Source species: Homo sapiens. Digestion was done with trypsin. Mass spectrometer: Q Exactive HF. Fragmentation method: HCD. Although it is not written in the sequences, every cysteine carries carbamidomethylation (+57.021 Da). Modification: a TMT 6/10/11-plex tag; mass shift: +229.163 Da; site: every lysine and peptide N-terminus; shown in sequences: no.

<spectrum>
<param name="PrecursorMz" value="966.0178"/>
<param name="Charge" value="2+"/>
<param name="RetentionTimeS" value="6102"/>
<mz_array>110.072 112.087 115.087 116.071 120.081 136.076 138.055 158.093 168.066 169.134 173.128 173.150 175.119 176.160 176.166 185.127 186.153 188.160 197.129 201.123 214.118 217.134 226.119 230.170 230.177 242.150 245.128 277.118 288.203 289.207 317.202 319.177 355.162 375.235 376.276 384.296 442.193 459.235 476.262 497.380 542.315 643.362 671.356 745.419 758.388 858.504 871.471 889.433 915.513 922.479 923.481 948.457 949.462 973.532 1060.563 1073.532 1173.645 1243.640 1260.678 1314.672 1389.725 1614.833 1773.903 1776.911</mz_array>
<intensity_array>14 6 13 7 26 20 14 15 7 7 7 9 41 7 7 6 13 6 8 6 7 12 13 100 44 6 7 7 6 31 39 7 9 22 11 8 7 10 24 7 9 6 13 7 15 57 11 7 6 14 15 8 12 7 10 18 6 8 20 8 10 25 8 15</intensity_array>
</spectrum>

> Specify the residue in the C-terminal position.
Residue: arginine (R).

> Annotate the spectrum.
112.087 [imm R-NH3], 158.093 [y1-NH3], 173.128 [internal SL-CO], 175.119 [y1], 185.127 [internal AI], 201.123 [internal SL], 226.119 [internal PQ], 230.170 [cleaved tag], 242.150 [internal LGA], 288.203 [y2], 289.207 [a1], 317.202 [b1], 355.162 [internal PQE], 375.235 [y3], 442.193 [internal PQES], 542.315 [b3], 643.362 [a4], 671.356 [b4], 745.419 [y7], 758.388 [b5], 858.504 [y8], 871.471 [b6], 973.532 [y9], 1060.563 [y10], 1073.532 [b8], 1173.645 [y11], 1243.640 [b10], 1260.678 [y12], 1314.672 [b11], 1389.725 [y13], 1614.833 [y15]

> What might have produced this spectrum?
SPQESLSDLGAIESLR (99%)

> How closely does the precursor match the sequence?
Against the calculated m/z of 966.0178, the error is 0.0 ppm.

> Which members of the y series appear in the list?
y1, y2, y3, y7, y8, y9, y10, y11, y12, y13 and y15.

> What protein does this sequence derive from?
Syndetin (VPS50, Q96JG6), residues 15 to 30.